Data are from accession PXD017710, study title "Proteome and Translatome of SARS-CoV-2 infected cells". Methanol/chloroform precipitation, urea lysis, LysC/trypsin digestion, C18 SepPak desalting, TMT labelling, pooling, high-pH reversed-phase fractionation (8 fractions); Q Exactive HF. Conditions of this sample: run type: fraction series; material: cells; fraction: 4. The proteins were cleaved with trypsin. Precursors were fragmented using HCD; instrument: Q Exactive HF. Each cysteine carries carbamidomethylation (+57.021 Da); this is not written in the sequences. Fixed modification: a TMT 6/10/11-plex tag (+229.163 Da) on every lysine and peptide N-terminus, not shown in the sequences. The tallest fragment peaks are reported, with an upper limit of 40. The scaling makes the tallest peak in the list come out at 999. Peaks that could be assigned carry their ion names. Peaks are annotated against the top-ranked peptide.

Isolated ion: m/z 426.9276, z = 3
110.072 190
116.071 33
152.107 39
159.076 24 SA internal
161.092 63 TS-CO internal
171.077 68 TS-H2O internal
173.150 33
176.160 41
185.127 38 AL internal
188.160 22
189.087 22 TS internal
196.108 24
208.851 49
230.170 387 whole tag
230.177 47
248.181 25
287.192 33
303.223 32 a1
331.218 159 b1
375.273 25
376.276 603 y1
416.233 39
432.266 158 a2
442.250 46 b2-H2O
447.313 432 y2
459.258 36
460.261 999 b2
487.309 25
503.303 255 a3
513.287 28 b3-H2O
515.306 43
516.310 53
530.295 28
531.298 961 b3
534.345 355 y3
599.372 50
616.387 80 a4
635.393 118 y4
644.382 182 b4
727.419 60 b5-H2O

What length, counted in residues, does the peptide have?
8 amino acid residues.

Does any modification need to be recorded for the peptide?
Negative.

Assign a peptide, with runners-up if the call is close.
TEALTSAK (99%)

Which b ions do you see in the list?
b1, b2, b3 and b4.

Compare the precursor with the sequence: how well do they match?
Taking 426.9272 as the calculated m/z, the error equals +1.0 ppm.